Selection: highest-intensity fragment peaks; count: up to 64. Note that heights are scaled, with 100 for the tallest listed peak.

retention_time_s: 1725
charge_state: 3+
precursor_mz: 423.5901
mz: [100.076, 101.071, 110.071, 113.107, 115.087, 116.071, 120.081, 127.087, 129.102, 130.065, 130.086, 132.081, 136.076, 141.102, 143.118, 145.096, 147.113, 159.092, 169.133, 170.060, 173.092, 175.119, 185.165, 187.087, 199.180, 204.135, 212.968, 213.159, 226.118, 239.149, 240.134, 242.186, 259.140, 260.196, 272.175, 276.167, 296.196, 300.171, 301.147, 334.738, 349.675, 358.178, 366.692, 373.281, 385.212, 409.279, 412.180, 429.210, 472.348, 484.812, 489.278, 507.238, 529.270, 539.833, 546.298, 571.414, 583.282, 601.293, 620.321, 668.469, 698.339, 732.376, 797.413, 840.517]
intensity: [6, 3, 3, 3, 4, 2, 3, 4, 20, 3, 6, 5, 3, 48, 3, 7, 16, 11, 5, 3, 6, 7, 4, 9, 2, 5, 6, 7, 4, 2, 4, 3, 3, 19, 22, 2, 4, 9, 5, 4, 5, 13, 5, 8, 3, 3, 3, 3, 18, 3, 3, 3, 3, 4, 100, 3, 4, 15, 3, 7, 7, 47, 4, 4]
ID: ATQKGDPVVILK
Posterior probability: 0.99
Modifications: none; Theoretical neutral mass: 1267.7500 Da
Assignments: 147.113: y1+ +K; 260.196: y2+ +L; 373.281: y3+ +I; 472.348: y4+ +V; 571.414: y5+ +V; 668.469: y6+ +P; 334.738: y6++; 840.517: y8+ +GD; 484.812: y9++ +K; 173.092: b2+ +AT; 301.147: b3+ +Q; 601.293: b6+ +KGD; 698.339: b7+ +P; 349.675: b7++; 797.413: b8+ +V; 129.102: y1-H2O+; 130.086: y1-NH3+; 242.186: y2-H2O+; 539.833: y10-H2O++; 583.282: b6-H2O+; 145.096: a2+; 296.196: internal-PVV; 409.279: internal-PVVI; 429.210: internal-QKGD; 101.071: Q immonium

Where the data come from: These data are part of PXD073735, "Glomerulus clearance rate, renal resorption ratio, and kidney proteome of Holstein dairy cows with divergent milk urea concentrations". Species of origin: Bos taurus. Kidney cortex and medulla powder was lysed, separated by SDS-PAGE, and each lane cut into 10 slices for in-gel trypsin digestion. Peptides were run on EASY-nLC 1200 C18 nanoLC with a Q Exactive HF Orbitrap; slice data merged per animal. Sample details: strain: German Holstein; material: kidney cortex and medulla; medium: total mixed ration, 15% crude protein. Proteins were digested with trypsin. Instrument for these spectra: Q Exactive HF.